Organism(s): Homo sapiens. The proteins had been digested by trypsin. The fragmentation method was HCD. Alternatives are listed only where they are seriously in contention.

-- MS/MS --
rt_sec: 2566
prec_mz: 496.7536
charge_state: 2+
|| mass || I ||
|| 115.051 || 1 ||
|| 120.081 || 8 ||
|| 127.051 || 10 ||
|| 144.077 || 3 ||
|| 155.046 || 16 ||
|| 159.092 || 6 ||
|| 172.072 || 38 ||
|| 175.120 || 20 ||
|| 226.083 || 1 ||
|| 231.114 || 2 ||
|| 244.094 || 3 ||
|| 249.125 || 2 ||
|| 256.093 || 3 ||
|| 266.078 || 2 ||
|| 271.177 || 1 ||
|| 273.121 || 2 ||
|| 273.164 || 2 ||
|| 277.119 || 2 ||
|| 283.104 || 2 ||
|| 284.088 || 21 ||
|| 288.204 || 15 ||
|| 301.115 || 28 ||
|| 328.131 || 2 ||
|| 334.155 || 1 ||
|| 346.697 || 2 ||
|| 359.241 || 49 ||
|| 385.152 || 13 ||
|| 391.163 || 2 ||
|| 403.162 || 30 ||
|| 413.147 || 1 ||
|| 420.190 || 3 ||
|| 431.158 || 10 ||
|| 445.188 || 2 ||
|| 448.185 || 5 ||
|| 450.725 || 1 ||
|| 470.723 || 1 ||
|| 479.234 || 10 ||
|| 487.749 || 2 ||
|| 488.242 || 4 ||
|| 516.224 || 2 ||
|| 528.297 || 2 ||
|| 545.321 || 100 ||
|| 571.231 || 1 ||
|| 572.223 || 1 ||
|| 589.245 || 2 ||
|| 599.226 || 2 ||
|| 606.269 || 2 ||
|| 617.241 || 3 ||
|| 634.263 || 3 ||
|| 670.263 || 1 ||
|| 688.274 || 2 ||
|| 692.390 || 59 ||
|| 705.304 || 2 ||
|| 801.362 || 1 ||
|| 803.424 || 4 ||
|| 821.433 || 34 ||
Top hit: GNEFWAIR (prob. 80%); or GNQ(deam)FWAIR (prob. 10%)
The evidence is split between these peptides.
Measured neutral mass: 991.493 Da
Matched peaks, assuming the first: 120.081 = imm F | 144.077 = a2 | 155.046 = b2-NH3 | 159.092 = imm W | 172.072 = b2 | 175.120 = y1 | 226.083 = internal NE-H2O | 244.094 = internal NE | 249.125 = internal EF-CO | 271.177 = y2-NH3 | 273.121 = a3 | 273.164 = y4++ | 277.119 = internal EF | 283.104 = b3-H2O | 284.088 = b3-NH3 | 288.204 = y2 | 301.115 = b3 | 334.155 = internal FW | 346.697 = y5++ | 359.241 = y3 | 391.163 = internal NEF | 420.190 = a4 | 431.158 = b4-NH3 | 448.185 = b4 | 487.749 = precursor-H2O++ | 488.242 = precursor-NH3++ | 528.297 = y4-NH3 | 545.321 = y4 | 606.269 = a5 | 617.241 = b5-NH3 | 634.263 = b5 | 688.274 = b6-NH3 | 692.390 = y5 | 705.304 = b6 | 801.362 = b7-NH3 | 803.424 = y6-H2O | 821.433 = y6